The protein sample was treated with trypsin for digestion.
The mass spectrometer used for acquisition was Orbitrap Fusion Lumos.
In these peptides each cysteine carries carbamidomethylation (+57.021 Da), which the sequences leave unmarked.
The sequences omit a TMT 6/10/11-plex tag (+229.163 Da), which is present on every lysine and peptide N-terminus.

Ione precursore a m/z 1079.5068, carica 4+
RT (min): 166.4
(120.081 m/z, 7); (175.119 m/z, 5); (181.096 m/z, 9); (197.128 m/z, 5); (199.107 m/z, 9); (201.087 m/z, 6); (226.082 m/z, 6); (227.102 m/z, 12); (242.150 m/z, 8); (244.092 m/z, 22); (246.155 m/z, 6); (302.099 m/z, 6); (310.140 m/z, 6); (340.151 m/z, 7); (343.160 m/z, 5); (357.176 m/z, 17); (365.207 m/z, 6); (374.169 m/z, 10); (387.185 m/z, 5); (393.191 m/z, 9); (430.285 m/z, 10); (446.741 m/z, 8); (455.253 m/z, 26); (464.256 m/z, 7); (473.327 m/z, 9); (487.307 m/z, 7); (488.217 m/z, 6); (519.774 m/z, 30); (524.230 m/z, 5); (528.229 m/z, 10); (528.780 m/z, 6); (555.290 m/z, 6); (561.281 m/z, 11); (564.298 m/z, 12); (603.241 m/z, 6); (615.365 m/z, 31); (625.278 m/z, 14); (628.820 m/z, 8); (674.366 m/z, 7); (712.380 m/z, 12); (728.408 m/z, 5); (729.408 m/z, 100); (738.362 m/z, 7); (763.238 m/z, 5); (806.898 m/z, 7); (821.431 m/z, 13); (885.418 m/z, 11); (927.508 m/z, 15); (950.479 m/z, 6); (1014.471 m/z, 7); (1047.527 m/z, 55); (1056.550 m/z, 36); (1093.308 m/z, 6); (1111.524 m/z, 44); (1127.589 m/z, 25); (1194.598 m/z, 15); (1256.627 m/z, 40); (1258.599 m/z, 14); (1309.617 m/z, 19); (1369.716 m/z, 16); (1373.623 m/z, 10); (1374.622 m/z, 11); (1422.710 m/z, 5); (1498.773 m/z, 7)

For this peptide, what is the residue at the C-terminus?
Arginine (R)

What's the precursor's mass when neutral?
Take the m/z, subtract 1.00728, multiply what remains by 4, and you get 4313.998 Da.

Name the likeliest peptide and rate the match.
{"SLGQNPTEAELQDMINEVDADGNGTIDFPEFLTMM(+15.99)AR": 0.90, "SLGQNPTEAELQDMINEVDADGNGTIDFPEFLTM(+15.99)MAR": 0.05}
Positional isomers that this scan does not fully resolve.

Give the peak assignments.
175.119 (y1); 246.155 (y2); 393.191 (y3); 524.230 (y4); 625.278 (y5); 738.362 (y6); 1014.471 (y8); 1111.524 (y9); 1258.599 (y10); 1373.623 (y11); 430.285 (b2); 487.307 (b3); 615.365 (b4); 729.408 (b5); 927.508 (b7); 1056.550 (b8); 1127.589 (b9); 1256.627 (b10); 1369.716 (b11); 561.281 (y5-CH4SO); 674.366 (y6-CH4SO); 821.431 (y7-CH4SO); 950.479 (y8-CH4SO); 1047.527 (y9-CH4SO); 1194.598 (y10-CH4SO); 1309.617 (y11-CH4SO); 1422.710 (y12-CH4SO); 712.380 (b5-NH3); 181.096 (int PT-H2O); 199.107 (int PT); 201.087 (int EA); 227.102 (int PE); 242.150 (int LQ); 244.092 (int QD); 302.099 (int DAD); 343.160 (int NEV); 357.176 (int LQD); 374.169 (int FPE); 387.185 (int GTID); 488.217 (int LQDM); 528.229 (int PTEAE); 120.081 (Imm-F); 1374.622 (y11 iso1)